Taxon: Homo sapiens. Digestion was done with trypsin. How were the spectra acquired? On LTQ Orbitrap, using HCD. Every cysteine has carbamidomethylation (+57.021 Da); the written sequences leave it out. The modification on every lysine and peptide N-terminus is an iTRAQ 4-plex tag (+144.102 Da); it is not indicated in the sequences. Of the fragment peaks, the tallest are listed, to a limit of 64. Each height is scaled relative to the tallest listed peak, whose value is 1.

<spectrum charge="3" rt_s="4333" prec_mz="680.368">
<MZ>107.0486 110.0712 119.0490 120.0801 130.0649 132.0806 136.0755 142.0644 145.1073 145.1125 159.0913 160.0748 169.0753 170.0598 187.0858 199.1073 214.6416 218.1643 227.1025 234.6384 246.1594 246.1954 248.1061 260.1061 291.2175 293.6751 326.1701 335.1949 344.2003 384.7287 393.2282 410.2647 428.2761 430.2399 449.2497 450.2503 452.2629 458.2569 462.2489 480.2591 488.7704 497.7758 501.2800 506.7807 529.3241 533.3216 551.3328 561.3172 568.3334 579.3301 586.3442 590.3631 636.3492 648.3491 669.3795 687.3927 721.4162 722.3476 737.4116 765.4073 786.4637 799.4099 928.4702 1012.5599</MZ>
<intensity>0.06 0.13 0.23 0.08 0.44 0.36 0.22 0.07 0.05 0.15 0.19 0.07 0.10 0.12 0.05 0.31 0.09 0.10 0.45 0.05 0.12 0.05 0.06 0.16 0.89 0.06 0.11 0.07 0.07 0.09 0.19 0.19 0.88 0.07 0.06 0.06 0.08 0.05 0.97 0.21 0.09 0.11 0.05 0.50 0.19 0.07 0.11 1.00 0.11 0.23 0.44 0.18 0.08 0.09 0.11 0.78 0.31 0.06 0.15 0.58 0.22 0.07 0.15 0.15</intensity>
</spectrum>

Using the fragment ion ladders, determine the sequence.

Precursor (3+) at m/z 680.368: neutral mass 2038.082 Da.

y series, C-terminal end first, starting from the mass of water plus a proton (19.018):
y1 291.2175: +272.1997 = K(+144.10)
y2 428.2761: +137.0586 = H
y3 529.3241: +101.0480 = T
y4 586.3442: +57.0201 = G
y5 687.3927: +101.0485 = T
y6 786.4637: +99.0710 = V
y8 1012.5599: +226.0962 = a gap, perhaps E + P
Final y -> MH+: 1026.53 = a gap, not read here

Here is the b series, read from the N-terminus and starting from a proton (1.007):
b1 246.1594: +245.1521 = T with the terminal +144.10
b2 393.2282: +147.0688 = F
b3 480.2591: +87.0309 = S
b4 579.3301: +99.0710 = V
b5 765.4073: +186.0772 = W
b6 928.4702: +163.0629 = Y

The complement of y 1012.5599 lies 99.07 from b 928.4702: V

Result: TFSVWYV<226.0962>VTGTHK, incomplete where a mass is shown.

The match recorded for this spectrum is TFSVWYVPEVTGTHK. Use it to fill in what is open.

226.0962 Da is PE, whose residues add up to 226.095.
Its calculated mass is 2038.077 Da, and the precursor gives 2038.082.

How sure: confident
What each peak is: {"imm. H": 110.0712, "imm. F": 120.0801, "imm. Y": 136.0755, "imm. W": 159.0913, "internal PE-CO": 199.1073, "y(2)++": 214.6416, "a(1)": 218.1643, "internal PE": 227.1025, "b(1)": 246.1594, "y(1)": 291.2175, "y(4)++": 293.6751, "internal VPE": 326.1701, "y(5)-H2O++": 335.1949, "y(5)++": 344.2003, "y(6)-H2O++": 384.7287, "b(2)": 393.2282, "y(2)-H2O": 410.2647, "y(2)": 428.2761, "y(7)-H2O++": 449.2497, "a(3)": 452.2629, "y(7)++": 458.2569, "b(3)-H2O": 462.2489, "b(3)": 480.2591, "y(8)-H2O++": 497.7758, "y(8)++": 506.7807, "y(3)": 529.3241, "a(4)": 551.3328, "b(4)-H2O": 561.3172, "y(4)-H2O": 568.3334, "b(4)": 579.3301, "y(4)": 586.3442, "y(5)-H2O": 669.3795, "y(5)": 687.3927, "a(5)": 737.4116, "b(5)": 765.4073, "y(6)": 786.4637, "b(6)": 928.4702, "y(8)": 1012.5599}